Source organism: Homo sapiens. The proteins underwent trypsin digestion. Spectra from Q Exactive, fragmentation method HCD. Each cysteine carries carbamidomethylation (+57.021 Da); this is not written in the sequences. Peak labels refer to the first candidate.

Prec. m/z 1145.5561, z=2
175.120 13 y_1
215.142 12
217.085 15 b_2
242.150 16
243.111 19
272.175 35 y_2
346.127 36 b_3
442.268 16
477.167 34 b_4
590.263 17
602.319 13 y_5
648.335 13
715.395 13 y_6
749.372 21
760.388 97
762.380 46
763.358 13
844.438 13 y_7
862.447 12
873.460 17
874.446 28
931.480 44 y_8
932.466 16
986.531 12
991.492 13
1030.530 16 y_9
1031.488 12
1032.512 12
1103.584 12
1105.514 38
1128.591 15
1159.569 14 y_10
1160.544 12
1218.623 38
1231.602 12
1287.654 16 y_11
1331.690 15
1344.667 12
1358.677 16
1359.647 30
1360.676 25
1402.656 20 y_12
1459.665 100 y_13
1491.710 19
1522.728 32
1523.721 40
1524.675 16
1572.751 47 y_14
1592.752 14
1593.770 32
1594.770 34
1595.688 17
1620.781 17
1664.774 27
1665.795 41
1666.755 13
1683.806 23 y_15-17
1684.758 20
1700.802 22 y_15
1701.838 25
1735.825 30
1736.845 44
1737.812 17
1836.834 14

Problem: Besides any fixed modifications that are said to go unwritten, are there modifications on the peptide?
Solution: No, none.

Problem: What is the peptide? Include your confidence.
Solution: SEEMIQLGDQEVSELCGLPR
Match confidence: 99%

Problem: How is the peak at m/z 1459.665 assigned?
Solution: The signal at m/z 1459.665 is annotated y_13: the last 13 residues (GDQEVSELCGLPR), charge 1+.

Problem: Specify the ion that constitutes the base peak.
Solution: It is y_13 at m/z 1459.665: the last 13 residues (GDQEVSELCGLPR), charge 1+.